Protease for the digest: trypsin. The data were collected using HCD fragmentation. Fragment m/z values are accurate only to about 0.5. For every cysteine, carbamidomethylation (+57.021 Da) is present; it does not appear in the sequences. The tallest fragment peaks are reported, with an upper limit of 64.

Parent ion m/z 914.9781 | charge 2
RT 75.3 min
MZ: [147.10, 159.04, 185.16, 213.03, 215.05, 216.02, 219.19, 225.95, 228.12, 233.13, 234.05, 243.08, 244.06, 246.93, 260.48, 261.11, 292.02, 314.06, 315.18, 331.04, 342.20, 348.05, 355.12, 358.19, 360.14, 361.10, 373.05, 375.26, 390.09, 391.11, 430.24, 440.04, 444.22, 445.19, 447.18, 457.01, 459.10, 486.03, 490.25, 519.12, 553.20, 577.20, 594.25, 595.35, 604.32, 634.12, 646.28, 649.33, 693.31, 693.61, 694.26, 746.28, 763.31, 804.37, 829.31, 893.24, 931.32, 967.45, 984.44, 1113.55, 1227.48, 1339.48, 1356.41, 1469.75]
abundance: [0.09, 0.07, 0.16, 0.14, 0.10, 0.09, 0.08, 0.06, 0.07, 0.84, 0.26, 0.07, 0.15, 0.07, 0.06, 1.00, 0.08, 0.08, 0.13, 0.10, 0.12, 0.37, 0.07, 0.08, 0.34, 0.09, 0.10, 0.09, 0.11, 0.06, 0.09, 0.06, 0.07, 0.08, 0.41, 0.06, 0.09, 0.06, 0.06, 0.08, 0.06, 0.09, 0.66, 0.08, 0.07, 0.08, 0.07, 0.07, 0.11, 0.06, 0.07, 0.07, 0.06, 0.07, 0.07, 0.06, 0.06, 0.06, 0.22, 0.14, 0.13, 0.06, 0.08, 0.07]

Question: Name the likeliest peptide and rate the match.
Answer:
* FLVLENEYQVFVNSK: firm, 99%

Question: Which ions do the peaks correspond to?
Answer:
ion	m/z
b2	261.11
a2	233.13
y5	594.25
y4	447.18
y3	348.05
b3	360.14
y2	234.05
y8	984.44
b2-NH3	244.06
y9	1113.55
y10	1227.48
b3-H2O	342.20
y6	693.31
y3-NH3	331.04
y5-NH3	577.20
y1	147.10
y4-NH3	430.24
b3 M+1	361.10
y5 M+1	595.35
a4	445.19
y12	1469.75
y7-NH3	804.37
b2-H2O	243.08
y11-NH3	1339.48
y8-NH3	967.45

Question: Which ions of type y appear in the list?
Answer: y1, y2, y3, y4, y5, y6, y8, y9, y10 and y12.

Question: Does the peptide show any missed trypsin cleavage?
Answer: There are none.

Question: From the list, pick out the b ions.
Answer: b2 and b3.

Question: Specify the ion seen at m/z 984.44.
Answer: m/z: 984.44 | Ion: y8 | Description: the last 8 residues (YQVFVNSK), charge 1+